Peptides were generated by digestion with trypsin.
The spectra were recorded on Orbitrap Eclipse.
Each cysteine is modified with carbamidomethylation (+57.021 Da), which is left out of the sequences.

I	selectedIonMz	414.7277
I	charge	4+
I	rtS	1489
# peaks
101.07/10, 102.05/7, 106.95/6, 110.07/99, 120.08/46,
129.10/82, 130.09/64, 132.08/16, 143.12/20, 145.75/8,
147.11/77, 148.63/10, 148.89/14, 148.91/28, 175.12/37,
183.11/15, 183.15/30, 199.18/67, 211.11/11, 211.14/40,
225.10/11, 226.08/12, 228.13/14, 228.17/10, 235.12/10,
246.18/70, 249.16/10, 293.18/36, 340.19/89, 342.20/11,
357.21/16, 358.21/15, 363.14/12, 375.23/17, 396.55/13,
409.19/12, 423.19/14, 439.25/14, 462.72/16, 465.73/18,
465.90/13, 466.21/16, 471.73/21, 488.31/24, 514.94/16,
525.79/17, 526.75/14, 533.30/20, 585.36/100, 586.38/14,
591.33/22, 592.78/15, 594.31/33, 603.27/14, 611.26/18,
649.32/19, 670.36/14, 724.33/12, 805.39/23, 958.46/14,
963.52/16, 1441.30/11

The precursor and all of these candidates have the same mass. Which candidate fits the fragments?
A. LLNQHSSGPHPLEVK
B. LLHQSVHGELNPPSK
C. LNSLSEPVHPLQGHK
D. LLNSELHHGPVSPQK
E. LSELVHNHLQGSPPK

The peptide is LLNQHSSGPHPLEVK (A). b and y ions matched in the spectrum: 11 for A, 2 for B, 3 for C, 2 for D and 3 for E.

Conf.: 98%
Labelled peaks:
imm. Q	101.07
imm. E	102.05
imm. H	110.07
y(1)-18	129.10
y(1)-17	130.09
y(1)	147.11
internal PL-28	183.15
a(2)	199.18
internal PL	211.14
internal HS	225.10
internal LN	228.13
y(2)-18	228.17
internal PH	235.12
y(2)	246.18
y(5)^2+	293.18
internal PLE	340.19
y(3)-18	357.21
y(3)	375.23
y(11)^3+	396.55
internal PLEV	439.25
y(4)	488.31
y(14)^3+	514.94
y(10)^2+	525.79
y(5)	585.36
y(11)^2+	594.31
y(9)	963.52